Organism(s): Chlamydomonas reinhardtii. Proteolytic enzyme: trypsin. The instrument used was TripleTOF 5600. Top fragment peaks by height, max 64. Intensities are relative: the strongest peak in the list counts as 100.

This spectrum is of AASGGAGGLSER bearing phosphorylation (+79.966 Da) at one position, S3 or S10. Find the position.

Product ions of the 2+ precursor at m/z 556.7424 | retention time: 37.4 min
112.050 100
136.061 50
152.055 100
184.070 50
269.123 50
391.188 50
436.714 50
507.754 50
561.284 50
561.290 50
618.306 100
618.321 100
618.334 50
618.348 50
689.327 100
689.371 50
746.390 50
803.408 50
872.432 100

S3 bears the modification, and the peptide is AAS(ph)GGAGGLSER. The assignment to S3 agrees with y3 at 391.188, y5 at 561.290 and y6 at 618.321, while the assignment to S10 does not.

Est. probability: 0.99
Peak annotations:
  391.188 y3
  561.290 y5
  618.321 y6
  689.371 y7
  746.390 y8
  803.408 y9
  872.432 y10-H3PO4
  436.714 y10-H3PO4 2+
  269.123 b4-H3PO4
  507.754 precursor-H3PO4 2+